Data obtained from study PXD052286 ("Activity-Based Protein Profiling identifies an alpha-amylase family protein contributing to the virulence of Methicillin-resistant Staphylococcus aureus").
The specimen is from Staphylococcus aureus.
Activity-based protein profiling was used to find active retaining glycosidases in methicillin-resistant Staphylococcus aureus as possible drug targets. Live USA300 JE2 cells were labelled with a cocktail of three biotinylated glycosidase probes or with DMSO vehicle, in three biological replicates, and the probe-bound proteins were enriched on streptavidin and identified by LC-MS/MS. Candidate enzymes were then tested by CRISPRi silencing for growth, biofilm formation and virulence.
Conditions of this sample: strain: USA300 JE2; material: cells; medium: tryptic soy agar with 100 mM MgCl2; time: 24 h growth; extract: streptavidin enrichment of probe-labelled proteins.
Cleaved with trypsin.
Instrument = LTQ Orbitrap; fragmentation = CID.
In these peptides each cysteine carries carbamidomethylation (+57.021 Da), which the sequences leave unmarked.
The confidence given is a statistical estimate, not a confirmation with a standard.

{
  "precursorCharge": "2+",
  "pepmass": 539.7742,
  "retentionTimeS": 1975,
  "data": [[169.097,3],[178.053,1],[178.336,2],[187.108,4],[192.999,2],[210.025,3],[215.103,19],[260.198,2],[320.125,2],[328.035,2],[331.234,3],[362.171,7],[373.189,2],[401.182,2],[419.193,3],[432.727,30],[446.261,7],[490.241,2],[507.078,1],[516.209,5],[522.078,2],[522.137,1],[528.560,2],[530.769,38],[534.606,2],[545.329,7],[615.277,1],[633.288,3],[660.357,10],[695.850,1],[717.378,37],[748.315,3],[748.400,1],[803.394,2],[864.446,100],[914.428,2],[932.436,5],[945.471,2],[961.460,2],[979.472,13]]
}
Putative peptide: VDFGDVDALK
Confidence in the match: 99%
Modifications: none
Elemental formula: C48H75N11O17
Calculated monoisotopic mass: 1077.5342 Da
Precursor mass error: -0.4 ppm
Intensity explained: 91%
Backbone bonds with an ion: 9 of 9
Protein match: Ornithine aminotransferase 2 (rocD2, P60297)
Protein positions: 171-180
Taxon: Staphylococcus aureus
Observed mass: 1077.534 Da
Residues the ladder does not order: none
Peaks accounted for:
y2 260.198
y3 331.234
y4 446.261
y5 545.329
y6 660.357
y7 717.378
y8 864.446
y8^2+ 432.727
y9 979.472
y9^2+ 490.241
b2 215.103
b3 362.171
b4 419.193
b6 633.288
b7 748.315
b9 932.436
y9-H2O 961.460
b4-H2O 401.182
b5-H2O 516.209
b6-H2O 615.277
b9-H2O 914.428
a2 187.108
prec-H2O^2+ 530.769
DFG internal 320.125